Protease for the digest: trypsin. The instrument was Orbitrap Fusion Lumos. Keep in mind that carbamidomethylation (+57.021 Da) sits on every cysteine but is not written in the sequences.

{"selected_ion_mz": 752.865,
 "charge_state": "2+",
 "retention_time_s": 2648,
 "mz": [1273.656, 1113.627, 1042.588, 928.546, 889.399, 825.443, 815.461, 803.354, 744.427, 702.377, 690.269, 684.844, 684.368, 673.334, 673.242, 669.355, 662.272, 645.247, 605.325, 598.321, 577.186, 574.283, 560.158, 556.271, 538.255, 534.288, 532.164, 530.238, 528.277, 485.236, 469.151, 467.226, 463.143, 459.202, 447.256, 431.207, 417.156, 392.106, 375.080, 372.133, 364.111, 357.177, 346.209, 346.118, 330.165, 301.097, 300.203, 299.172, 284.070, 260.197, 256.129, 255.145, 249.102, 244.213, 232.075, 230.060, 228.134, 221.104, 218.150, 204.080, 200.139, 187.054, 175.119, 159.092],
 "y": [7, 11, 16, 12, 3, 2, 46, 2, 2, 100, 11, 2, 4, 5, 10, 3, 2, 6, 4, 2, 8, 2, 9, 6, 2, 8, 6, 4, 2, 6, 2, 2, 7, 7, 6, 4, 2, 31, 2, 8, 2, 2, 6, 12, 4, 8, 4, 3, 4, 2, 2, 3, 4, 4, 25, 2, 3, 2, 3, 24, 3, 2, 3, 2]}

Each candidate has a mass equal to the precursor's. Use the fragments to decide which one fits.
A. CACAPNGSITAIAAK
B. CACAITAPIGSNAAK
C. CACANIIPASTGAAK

Best fit: C
Matched b and y ions stand at 7 for A, 7 for B and 17 for C.

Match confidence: 99%
Ions assigned: 200.139 -> y2-18, 204.080 -> a2, 218.150 -> y2, 228.134 -> int. NI, 232.075 -> b2, 256.129 -> int. PAS, 299.172 -> int. ANI, 346.118 -> int. CAN, 346.209 -> y4, 357.177 -> int. PAST, 364.111 -> a3, 392.106 -> b3, 417.156 -> int. ACAN, 447.256 -> y5, 459.202 -> int. CANI, 463.143 -> b4, 485.236 -> int. PASTGA, 534.288 -> y6, 560.158 -> b5-17, 577.186 -> b5, 605.325 -> y7, 662.272 -> a6, 673.242 -> b6-17, 684.368 -> y8-18, 690.269 -> b6, 702.377 -> y8, 803.354 -> b7, 815.461 -> y9, 928.546 -> y10, 1042.588 -> y11, 1113.627 -> y12, 1273.656 -> y13